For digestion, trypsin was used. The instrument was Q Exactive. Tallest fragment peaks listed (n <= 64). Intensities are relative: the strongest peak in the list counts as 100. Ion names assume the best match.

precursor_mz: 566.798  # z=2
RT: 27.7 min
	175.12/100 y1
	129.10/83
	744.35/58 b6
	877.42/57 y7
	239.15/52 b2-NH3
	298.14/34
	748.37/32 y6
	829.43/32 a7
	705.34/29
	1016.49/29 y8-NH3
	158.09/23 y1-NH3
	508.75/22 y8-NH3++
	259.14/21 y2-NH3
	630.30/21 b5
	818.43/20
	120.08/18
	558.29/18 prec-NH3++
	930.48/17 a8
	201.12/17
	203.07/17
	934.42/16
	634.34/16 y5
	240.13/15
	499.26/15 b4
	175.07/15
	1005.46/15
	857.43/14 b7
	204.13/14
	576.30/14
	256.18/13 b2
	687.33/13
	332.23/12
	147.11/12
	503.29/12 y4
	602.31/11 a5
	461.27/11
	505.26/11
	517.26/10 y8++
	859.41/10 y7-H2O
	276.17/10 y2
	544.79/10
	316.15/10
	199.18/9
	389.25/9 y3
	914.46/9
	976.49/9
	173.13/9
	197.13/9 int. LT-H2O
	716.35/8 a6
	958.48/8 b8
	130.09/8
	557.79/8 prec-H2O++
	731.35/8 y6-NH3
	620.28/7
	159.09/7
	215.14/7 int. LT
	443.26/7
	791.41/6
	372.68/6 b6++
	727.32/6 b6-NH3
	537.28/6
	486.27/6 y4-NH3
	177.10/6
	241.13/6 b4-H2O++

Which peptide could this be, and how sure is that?
VRENMNLTR
Conf.: secure, 99%

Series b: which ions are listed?
b2, b4, b5, b6, b7 and b8.

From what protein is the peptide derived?
Elongation factor Ts (tsf, P61339), residues 122 to 130.

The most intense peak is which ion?
At m/z 175.12 the ion is y1, which denotes the last residue (R), charge 1+.